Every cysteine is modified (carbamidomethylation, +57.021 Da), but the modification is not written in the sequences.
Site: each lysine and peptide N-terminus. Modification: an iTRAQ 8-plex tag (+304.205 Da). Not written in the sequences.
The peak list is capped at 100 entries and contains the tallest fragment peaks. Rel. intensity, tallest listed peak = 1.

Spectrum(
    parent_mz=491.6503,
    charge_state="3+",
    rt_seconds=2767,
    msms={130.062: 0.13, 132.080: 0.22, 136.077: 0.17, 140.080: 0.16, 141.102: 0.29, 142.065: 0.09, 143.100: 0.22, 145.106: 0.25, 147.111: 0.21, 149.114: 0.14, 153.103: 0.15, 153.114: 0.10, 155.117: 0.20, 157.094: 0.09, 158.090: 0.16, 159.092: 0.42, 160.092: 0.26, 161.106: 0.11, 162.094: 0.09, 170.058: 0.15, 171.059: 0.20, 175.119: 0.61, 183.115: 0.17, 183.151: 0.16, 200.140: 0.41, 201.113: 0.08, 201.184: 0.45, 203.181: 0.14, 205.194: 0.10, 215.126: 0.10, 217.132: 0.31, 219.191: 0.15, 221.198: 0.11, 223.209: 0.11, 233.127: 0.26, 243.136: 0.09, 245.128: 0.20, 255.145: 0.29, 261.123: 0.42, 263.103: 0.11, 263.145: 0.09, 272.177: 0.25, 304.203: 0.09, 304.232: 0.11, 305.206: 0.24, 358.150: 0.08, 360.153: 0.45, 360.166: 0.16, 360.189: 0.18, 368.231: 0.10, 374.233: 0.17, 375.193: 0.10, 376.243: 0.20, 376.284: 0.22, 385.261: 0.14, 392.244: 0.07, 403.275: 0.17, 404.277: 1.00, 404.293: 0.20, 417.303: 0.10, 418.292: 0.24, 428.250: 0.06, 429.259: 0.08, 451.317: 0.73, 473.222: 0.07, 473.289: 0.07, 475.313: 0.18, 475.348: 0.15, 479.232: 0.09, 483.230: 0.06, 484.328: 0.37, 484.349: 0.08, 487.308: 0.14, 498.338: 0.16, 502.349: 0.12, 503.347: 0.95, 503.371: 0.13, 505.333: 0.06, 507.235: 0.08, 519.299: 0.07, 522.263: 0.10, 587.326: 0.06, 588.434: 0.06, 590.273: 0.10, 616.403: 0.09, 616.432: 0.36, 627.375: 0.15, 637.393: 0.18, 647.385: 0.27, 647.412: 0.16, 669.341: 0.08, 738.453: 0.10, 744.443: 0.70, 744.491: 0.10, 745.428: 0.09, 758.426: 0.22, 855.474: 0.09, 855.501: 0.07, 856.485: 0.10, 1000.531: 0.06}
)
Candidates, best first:
1. VVLIPYVLPR (near certain, 99%)
Modifications: only the fixed ones
Elemental formula: C65[13C]7H121N16[15N]O15
Calculated mass: 1471.9433 Da
Precursor mass error: -9.7 ppm
Backbone bonds with an ion: 8 of 9
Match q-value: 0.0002
Organism: Mus musculus
Observed mass: 1471.929 Da
Order not fixed by the main ion series: L8-P9
Labelled peaks: {"y1": 175.12, "y3": 385.26, "y4": 484.33, "y5": 647.39, "y6": 744.44, "y7++": 429.26, "b1": 404.28, "b2": 503.35, "b3": 616.43, "y1-NH3": 158.09, "y2-NH3": 255.15, "y3-NH3": 368.23, "a1": 376.28, "a2": 475.35, "a3": 588.43, "int. PYV": 360.19, "Imm-Y": 136.08}

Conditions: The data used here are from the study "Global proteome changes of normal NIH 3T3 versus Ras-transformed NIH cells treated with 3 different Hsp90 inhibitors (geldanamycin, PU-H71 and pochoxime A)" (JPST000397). Sample species: Mus musculus. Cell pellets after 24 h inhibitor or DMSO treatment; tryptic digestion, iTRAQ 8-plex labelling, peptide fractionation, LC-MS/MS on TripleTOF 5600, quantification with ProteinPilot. Conditions of this sample: material: cultured fibroblast cells; time: 24 h treatment; medium: DMEM with 10% fetal bovine serum; mixed in run: normal NIH-3T3 and Ras-transformed NIH-3T3 cells treated with vehicle (DMSO), geldanamycin, PU-H71 or pochoxime A. Protease used: trypsin. The mass spectrometer used for acquisition was TripleTOF 5600.